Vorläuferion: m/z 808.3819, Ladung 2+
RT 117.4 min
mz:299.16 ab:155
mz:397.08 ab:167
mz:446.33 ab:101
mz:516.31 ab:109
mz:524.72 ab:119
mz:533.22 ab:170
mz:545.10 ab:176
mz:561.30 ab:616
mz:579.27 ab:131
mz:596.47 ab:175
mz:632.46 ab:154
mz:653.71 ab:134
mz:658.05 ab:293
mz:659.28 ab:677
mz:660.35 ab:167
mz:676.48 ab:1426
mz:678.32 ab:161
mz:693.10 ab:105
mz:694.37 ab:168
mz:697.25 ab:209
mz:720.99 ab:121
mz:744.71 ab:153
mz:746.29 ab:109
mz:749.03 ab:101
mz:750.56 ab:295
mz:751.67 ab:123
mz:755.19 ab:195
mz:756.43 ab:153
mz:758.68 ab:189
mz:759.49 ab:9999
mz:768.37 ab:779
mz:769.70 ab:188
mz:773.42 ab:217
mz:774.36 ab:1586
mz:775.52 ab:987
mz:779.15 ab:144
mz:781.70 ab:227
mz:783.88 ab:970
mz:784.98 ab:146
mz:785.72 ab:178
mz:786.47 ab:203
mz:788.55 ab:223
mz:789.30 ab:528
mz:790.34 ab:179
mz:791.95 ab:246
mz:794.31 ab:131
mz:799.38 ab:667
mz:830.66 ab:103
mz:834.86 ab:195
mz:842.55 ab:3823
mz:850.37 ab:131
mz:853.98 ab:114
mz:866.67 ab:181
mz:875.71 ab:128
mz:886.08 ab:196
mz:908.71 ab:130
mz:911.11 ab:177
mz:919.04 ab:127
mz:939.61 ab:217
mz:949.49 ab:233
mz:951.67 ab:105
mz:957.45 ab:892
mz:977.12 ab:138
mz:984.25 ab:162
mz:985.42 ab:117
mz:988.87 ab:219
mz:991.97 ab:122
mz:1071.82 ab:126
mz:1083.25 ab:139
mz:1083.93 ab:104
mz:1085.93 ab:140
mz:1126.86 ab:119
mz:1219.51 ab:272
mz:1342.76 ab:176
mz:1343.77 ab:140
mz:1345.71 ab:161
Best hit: [TMT6plex]-S[Phospho]FDDPIVQTER
P(correct): 0.99
Molecular formula: C64[13C]4H108N16[15N]O26P; Precursor error: -0.1 ppm; Matched intensity: 65%; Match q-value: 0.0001; Protein match: Heat shock 70 kDa protein 4L (Hspa4l, P48722); Location: 74-84; Taxon: Mus musculus; Precursor neutral mass: 1614.749 Da; Order not shown by the fragments: F2-D3, P5-R11
Fragment assignments:
842.55	y7
957.45	y8
1219.51	y10
659.28	b3
774.36	b4
939.61	y8-H2O
446.33	b2-H3PO4
561.30	b3-H3PO4
676.48	b4-H3PO4
773.42	b5-H3PO4
759.49	parent-H3PO4^2
799.38	parent-H2O^2
660.35	b3+i
775.52	b4+i

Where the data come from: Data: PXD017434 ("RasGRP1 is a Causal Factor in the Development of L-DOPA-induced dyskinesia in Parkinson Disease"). In terms of species, the sample is from Mus musculus. Digested with trypsin. Which instrument and fragmentation? Orbitrap Fusion and CID. MS2 resolution: low (0.5 m/z tolerance).